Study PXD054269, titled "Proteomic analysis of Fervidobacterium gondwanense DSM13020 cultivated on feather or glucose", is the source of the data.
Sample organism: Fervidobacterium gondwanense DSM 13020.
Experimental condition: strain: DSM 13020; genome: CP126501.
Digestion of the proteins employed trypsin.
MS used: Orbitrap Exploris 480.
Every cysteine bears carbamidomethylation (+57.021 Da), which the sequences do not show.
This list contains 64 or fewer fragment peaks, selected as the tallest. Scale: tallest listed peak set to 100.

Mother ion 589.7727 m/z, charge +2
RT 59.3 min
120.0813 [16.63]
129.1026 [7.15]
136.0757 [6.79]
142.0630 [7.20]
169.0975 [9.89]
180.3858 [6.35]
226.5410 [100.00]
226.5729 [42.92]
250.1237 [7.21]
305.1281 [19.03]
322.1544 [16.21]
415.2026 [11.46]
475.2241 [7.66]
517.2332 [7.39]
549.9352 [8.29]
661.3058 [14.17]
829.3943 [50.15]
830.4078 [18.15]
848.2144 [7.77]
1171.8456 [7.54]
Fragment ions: y4 at 475.2241, y5 at 661.3058, y7 at 829.3943, y7++ at 415.2026, a2 at 322.1544, immonium Y at 136.0757
Leading candidate: WYPAWGENR
Match confidence: 90%
Modifications: none | Formula: C56H71N15O14 | Mass error: +0.3 ppm | Intensity explained: 29% | Backbone bonds with an ion: 3 of 8 | Protein match: Isoleucine--tRNA ligase (ileS, A0A1M7TER0) | Organism: Fervidobacterium gondwanense | Precursor neutral mass: 1177.531 Da | Residues the ladder does not order: W1-Y2, P3-A4, G6-R9